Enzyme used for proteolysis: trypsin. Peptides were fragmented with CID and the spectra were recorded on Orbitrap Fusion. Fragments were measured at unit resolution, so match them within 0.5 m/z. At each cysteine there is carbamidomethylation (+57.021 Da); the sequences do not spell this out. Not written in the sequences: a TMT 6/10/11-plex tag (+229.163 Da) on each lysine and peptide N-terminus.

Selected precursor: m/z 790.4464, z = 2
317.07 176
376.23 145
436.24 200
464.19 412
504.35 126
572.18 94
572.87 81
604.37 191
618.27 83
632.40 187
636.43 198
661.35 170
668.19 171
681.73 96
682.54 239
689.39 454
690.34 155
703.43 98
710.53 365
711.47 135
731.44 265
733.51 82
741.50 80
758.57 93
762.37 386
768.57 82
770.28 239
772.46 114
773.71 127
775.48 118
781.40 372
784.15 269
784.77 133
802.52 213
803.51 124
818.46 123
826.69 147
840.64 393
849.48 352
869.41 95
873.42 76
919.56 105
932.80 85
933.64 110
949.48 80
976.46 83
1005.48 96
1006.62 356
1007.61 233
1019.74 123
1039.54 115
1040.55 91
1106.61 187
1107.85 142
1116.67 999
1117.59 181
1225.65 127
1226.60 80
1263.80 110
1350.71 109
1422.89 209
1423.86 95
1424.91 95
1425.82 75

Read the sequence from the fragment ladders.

Charge 2+ and m/z 790.4464 put the neutral mass of the precursor at 1578.878 Da.

Reading the y ions from the C-terminus, with water plus a proton (19.018) as the start:
y1 376.23: +357.21 = K(+229.16)
y3 604.37: +228.14 = tentatively D + L/I, or E + V, or M + P, or N + N, order unknown
y4 661.35: +56.98 = G
y5 762.37: +101.02 = T
y6 849.48: +87.11 = S
y? 1116.67: +267.19 = an unassigned stretch
y? 1263.80: +147.13 = F
Going from the last y ion to the whole peptide (MH+): 316.09 = S with the terminal +229.16

b series, read from the N-terminus, beginning at a proton (1.007):
b1 317.07: +316.06 = S with the terminal +229.16
b2 464.19: +147.12 = F
b4 618.27: +154.08 = tentatively G + P, order unknown
b5 731.44: +113.17 = L/I
b6 818.46: +87.02 = S
b7 919.56: +101.10 = T
b8 976.46: +56.90 = G
From the end of the b ladder to the whole peptide (MH+, less water): 585.41 = an unassigned stretch

Putting the steps together: SF{154.08}LSTG{228.14}K. This is not a full sequence. Mass does not tell L from I, so L stands for either.

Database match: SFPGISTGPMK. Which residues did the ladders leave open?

154.08: PG, 154.074 by calculation
228.14: PM, 228.093 by calculation
The peptide's calculated mass is 1578.885 Da.

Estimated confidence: 99%
Annotation: 376.23 = y1 | 604.37 = y3 | 661.35 = y4 | 762.37 = y5 | 849.48 = y6 | 1116.67 = y9 | 1263.80 = y10 | 632.40 = y10++ | 317.07 = b1 | 464.19 = b2 | 618.27 = b4 | 731.44 = b5 | 818.46 = b6 | 919.56 = b7 | 976.46 = b8 | 436.24 = a2 | 703.43 = a5 | 781.40 = precursor-H2O++ | 1117.59 = y9 13C